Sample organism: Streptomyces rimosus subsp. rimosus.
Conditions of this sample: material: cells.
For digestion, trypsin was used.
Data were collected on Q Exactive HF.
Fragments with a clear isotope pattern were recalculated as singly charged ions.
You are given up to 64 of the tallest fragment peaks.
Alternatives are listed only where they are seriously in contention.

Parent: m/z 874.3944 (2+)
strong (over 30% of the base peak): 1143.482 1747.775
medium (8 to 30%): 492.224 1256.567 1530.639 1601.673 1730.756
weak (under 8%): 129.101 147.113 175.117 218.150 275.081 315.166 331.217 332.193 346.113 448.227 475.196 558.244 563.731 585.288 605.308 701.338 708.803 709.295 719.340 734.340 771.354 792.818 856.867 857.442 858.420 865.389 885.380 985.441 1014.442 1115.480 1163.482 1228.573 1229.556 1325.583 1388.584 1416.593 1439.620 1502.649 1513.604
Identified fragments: 129.101 [y1-18]; 147.113 [y1]; 218.150 [y2]; 275.081 [int C[Carbamidomethyl]N]; 315.166 [y3-17]; 332.193 [y3]; 448.227 [b3]; 475.196 [y4-17]; 492.224 [y4]; 563.731 [b9-17^2]; 585.288 [b4]; 605.308 [y5]; 708.803 [b11^2]; 771.354 [b6]; 865.389 [prec-18^2]; 1014.442 [b8]; 1115.480 [a9]; 1143.482 [b9]; 1228.573 [a10]; 1256.567 [b10]; 1416.593 [b11]; 1502.649 [a12]; 1513.604 [b12-17]; 1530.639 [b12]; 1601.673 [b13]; 1747.775 [prec]
Hits:
1) RQYHGENEEIC[Carbamidomethyl]NAK, confident, 99%
Molecular formula: C71H110N24O26S; Bond coverage: 9 of 13; From protein: Triosephosphate isomerase (tpiA2, A0ABY3ZA78); Position in protein: 105-118; Precursor neutral mass: 1746.774 Da; Residues the ladder does not order: R1-Y3, G5-E6, N7-E8